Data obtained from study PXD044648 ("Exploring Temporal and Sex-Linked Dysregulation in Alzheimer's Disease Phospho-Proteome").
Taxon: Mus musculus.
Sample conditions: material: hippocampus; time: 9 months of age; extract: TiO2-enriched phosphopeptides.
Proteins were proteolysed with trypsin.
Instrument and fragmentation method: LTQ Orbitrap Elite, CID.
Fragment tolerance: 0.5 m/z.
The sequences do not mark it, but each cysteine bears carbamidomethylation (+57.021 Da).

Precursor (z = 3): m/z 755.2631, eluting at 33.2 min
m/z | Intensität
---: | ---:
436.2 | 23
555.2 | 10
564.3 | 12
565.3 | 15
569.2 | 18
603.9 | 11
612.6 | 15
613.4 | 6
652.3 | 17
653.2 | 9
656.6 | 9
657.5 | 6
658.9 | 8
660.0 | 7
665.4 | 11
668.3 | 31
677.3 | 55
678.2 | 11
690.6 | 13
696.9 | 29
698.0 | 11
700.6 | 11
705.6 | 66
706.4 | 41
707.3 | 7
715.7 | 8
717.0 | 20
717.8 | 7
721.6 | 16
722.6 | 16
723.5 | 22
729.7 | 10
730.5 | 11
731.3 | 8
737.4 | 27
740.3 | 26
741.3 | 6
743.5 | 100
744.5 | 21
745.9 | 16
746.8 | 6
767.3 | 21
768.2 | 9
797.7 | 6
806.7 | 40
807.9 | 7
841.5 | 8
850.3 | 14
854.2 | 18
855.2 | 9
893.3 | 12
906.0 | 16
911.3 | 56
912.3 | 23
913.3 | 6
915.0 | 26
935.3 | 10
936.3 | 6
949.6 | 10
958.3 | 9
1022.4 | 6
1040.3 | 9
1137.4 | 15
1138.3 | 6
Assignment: AEGHS[+79.9663]DEESDSEGSDSESSSR - 0.90
Formula: C80H123N26O49P; Precursor mass error: +0.2 ppm; Explained intensity: 57%; Cleavages seen: 11 of 20; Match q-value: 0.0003; Source protein: Serine/threonine-protein kinase 26 (Stk26, Q99JT2); Position in protein: 296-316; Order taken from the database: A1-E7, S9-D10, S19-R21
Assigned peaks: y(4)+ = 436.2 | y(11)++ = 564.3 | y(5)+ = 565.3 | b(10)++ = 569.2 | b(11)-H2O++ = 603.9 | y(6)+ = 652.3 | y(6)+ isotope = 653.2 | y(13)++ = 665.4 | b(12)-H2O++ = 668.3 | b(12)++ or b(6)+ = 677.3 | b(13)-H2O++ = 696.9 | b(13)++ = 705.6 | y(14)++ = 729.7 | b(14)-H2O++ = 740.3 | y(7)+ = 767.3 | y(7)+ isotope = 768.2 | b(15)-H2O++ = 797.7 | b(15)++ = 806.7 | b(16)++ = 850.3 | y(8)+ = 854.2 | y(8)+ isotope = 855.2 | y(9)-H2O+ = 893.3 | b(17)-H2O++ = 906.0 | y(9)+ = 911.3 | y(9)+ isotope = 912.3 | b(17)++ = 915.0 | b(8)+ or y(17)++ = 935.3 | b(18)++ = 958.3 | y(10)+ = 1040.3 | b(10)+ = 1137.4 | b(10)+ isotope = 1138.3